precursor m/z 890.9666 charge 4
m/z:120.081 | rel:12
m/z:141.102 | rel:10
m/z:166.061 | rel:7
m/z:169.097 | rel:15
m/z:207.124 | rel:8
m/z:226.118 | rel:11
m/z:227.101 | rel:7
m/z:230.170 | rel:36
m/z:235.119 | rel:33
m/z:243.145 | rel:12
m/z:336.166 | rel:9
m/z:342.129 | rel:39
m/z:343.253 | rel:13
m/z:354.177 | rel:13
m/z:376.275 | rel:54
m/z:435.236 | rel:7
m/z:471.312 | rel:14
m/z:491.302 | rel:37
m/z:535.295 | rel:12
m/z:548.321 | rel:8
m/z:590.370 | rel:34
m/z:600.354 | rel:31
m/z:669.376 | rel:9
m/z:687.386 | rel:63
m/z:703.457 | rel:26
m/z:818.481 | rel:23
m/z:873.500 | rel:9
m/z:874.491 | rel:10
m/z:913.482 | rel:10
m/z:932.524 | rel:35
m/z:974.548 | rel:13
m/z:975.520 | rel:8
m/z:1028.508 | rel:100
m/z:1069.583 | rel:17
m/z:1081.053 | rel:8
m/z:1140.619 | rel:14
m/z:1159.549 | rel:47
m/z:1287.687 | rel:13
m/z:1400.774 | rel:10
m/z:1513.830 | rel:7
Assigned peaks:
  376.275 y1 +K(tmt)
  491.302 y2 +D
  590.370 y3 +V
  703.457 y4 +L
  818.481 y5 +D
  932.524 y6 +N
  1069.583 y7 +H
  535.295 y7^2
  1140.619 y8 +A
  1287.687 y9 +F
  1400.774 y10 +L
  974.548 y15^2
  343.253 b1 +(tmt)-L
  471.312 b2 +Q
  600.354 b3 +E
  687.386 b4 +S
  913.482 b6 +PE
  1028.508 b7 +D
  1159.549 b8 +M
  669.376 b4-H2O
  141.102 int. PA-CO
  169.097 int. PA
  207.124 int. PH-CO
  226.118 int. PAG
  227.101 int. PE
  235.119 int. PH
  336.166 int. TPH
  342.129 int. PED
  354.177 int. PAGQ
  435.236 int. PHTV
  548.321 int. PHTVI
  120.081 immonium F
  230.170 cleaved tag
Possible identities:
- (tmt)-LQESPEDMPAGQTPHTVILFAHNDLVDK(tmt): 99%
Modifications: a TMT 6/10/11-plex tag on the N-terminus and a TMT 6/10/11-plex tag on K28; Elemental formula: C152[13C]8H252N38[15N]2O49S; Calculated mass: 3559.8387 Da; Mass error: -0.4 ppm; Intensity explained: 93%; Bond coverage: 18 of 27; Taxon: Homo sapiens; Measured neutral mass: 3559.837 Da; Order not fixed by the main ion series: P5-E6, P9-T13, P14-I18

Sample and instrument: The specimen is from Homo sapiens. Experimental condition: strain: SaOS-2; material: osteosarcoma cells; tmt mix: MST4 overexpression and empty vector control, three replicates each. The protease here was trypsin. Which instrument and fragmentation? Orbitrap Fusion and HCD.